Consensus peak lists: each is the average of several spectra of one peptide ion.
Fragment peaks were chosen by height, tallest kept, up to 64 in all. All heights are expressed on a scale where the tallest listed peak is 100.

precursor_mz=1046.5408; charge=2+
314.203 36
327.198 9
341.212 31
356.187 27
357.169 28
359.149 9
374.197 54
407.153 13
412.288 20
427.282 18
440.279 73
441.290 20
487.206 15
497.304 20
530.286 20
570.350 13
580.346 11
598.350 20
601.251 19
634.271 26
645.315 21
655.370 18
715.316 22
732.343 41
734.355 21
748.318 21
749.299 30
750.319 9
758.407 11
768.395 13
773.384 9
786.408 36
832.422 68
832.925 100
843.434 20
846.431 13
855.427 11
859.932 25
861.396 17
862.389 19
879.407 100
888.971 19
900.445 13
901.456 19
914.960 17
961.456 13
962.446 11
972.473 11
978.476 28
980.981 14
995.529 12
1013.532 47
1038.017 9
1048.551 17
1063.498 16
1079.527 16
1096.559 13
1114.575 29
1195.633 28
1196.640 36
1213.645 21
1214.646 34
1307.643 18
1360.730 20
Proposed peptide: AGVLVGTGMGGLTVFSDGVQNL
Probability: 99%
Monoisotopic mass: 2091.0670 Da | Backbone bonds with an ion: 15 of 21
Fragment assignments:
314.203 36 int(LTV)
327.198 9 ?
341.212 31 b4
356.187 27 y3-18
357.169 28 y3-17
359.149 9 int(SDGV)
374.197 54 y3
407.153 13 int(FSDG)
412.288 20 a5
427.282 18 ?
440.279 73 b5
441.290 20 b5 M+1
487.206 15 ?
497.304 20 b6
530.286 20 y5
570.350 13 a7
580.346 11 b7-18
598.350 20 b7
601.251 19 ?
634.271 26 ?
645.315 21 y6
655.370 18 b8
715.316 22 y7-17
732.343 41 y7
734.355 21 ?
748.318 21 ?
749.299 30 ?
750.319 9 ?
758.407 11 a9
768.395 13 b9-18
773.384 9 ?
786.408 36 b9
832.422 68 ?
832.925 100 ?
843.434 20 b10
846.431 13 ?
855.427 11 ?
859.932 25 ?
861.396 17 y8-18
862.389 19 y8-17
879.407 100 y8
888.971 19 ?
900.445 13 b11
901.456 19 ?
914.960 17 ?
961.456 13 y9-17
962.446 11 y9-17 M+1
972.473 11 ?
978.476 28 y9
980.981 14 ?
995.529 12 b12-18
1013.532 47 b12
1038.017 9 prec-17(2+)
1048.551 17 ?
1063.498 16 ?
1079.527 16 y10
1096.559 13 b13-18
1114.575 29 b13
1195.633 28 b14-18
1196.640 36 b14-18 M+1
1213.645 21 b14
1214.646 34 ?
1307.643 18 ?
1360.730 20 b15

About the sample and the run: Species: Zea mays. Ions fragmented via CID.